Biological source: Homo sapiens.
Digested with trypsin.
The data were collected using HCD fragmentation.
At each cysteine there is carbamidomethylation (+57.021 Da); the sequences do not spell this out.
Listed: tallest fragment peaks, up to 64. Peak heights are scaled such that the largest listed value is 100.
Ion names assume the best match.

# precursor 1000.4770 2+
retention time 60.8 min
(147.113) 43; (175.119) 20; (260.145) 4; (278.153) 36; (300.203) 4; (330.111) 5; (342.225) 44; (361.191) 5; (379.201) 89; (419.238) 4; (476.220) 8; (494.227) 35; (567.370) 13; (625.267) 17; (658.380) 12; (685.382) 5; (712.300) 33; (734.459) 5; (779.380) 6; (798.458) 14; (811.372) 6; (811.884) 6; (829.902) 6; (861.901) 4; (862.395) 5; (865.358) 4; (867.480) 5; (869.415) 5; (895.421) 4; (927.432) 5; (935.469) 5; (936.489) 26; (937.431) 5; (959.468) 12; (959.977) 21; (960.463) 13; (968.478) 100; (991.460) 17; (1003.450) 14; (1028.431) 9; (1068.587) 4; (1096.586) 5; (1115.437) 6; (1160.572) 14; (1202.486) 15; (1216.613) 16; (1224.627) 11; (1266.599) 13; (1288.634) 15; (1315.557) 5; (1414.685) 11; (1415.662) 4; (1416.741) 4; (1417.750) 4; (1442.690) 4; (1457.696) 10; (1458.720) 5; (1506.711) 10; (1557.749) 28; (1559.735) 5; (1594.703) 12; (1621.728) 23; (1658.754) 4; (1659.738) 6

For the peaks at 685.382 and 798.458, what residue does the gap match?
Spacing 113.076 -> leucine or isoleucine (L/I), residue mass 113.084.

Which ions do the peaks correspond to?
147.113 [y(1) +K] | 278.153 [y(2) +M] | 379.201 [y(3) +T] | 494.227 [y(4) +D] | 625.267 [y(5) +M] | 712.300 [y(6) +S] | 1028.431 [y(9) +GMQ] | 1115.437 [y(10) +S] | 1202.486 [y(11) +S] | 1315.557 [y(12) +I] | 1658.754 [y(15) +PM[+15.9949]V] | 342.225 [b(3) +KGR] | 685.382 [b(6) +PM[+15.9949]V] | 798.458 [b(7) +I] | 1160.572 [b(11)] | 1288.634 [b(12) +Q] | 1506.711 [b(14) +SM] | 1621.728 [b(15) +D] | 811.372 [b(15)²⁺] | 861.901 [b(16)²⁺ +T] | 927.432 [b(17)²⁺ +M] | 361.191 [y(3)-H2O] | 476.220 [y(4)-H2O] | 867.480 [b(8)-H2O] | 1096.586 [b(11)-CH4SO] | 1557.749 [b(15)-CH4SO] | 968.478 [precursor-CH4SO²⁺] | 991.460 [precursor-H2O²⁺] | 862.395 [b(16)²⁺ M+1]

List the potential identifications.
KGRPM[+15.9949]VISSGMQSMDTMK (0.99)

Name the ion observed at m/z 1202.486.
The signal at m/z 1202.486 is annotated y(11): the last 11 residues (SSGMQSMDTMK), charge 1+.

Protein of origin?
N-acetylneuraminate-9-phosphate synthase (NANS, Q9NR45), residues 149 to 166.